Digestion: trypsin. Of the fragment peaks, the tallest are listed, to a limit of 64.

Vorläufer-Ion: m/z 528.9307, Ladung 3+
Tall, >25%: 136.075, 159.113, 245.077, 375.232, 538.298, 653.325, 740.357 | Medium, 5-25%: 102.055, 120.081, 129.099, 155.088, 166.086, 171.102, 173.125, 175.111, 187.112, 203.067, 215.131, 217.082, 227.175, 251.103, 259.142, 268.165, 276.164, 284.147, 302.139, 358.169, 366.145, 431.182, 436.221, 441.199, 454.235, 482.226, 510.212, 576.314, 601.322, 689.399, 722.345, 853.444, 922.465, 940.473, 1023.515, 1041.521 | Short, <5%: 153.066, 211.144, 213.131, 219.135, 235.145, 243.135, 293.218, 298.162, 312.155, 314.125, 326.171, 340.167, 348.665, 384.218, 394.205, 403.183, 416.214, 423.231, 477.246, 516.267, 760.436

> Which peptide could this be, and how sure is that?
  SVDELTSLSDYVTR (prob. 99%)

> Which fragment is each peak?
102.055 imm E, 136.075 imm Y, 159.113 a2, 203.067 int SD, 217.082 int DE-CO, 243.135 int EL, 245.077 int DE, 259.142 y2-NH3, 276.164 y2, 302.139 b3, 375.232 y3, 403.183 a4, 431.182 b4, 538.298 y4, 653.325 y5, 722.345 y6-H2O, 740.357 y6, 853.444 y7, 922.465 y8-H2O, 940.473 y8, 1023.515 y9-H2O, 1041.521 y9

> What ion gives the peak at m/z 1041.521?
The identity of the m/z 1041.521 peak is y9: the last 9 residues (TSLSDYVTR), charge 1+.

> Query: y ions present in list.
y2, y3, y4, y5, y6, y7, y8 and y9.

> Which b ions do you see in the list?
b3 and b4.